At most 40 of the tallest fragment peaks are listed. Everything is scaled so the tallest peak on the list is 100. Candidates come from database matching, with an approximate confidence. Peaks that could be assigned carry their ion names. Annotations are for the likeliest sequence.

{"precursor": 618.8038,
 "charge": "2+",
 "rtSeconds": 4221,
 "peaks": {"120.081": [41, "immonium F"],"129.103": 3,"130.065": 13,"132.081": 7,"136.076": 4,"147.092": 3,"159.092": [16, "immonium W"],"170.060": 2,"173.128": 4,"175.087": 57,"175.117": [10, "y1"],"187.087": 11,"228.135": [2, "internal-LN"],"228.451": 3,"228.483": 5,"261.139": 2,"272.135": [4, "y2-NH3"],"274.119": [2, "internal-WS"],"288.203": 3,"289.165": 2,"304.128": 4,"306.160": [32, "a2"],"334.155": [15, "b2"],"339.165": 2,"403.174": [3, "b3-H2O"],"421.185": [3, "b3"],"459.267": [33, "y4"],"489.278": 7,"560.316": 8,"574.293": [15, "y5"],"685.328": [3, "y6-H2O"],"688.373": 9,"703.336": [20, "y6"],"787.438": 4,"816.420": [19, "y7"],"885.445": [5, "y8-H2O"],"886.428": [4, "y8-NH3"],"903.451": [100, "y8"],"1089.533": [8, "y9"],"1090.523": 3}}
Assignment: FWSLEDGLNR
Probability: 0.99
Formula: C56H81N15O17
Monoisotopic mass: 1235.5935 Da
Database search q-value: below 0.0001
Protein: Tudor-interacting repair regulator protein (NUDT16L1, Q9BRJ7)
Precursor neutral mass: 1235.593 Da

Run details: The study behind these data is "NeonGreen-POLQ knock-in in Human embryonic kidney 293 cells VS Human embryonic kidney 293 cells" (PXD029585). The analysed material came from Homo sapiens. The sample: strain: HEK-293T; material: nuclear extract; extract: mNeonGreen-Trap immunoprecipitation. Cleavage enzyme: trypsin. These are HCD spectra acquired on Orbitrap Exploris 480.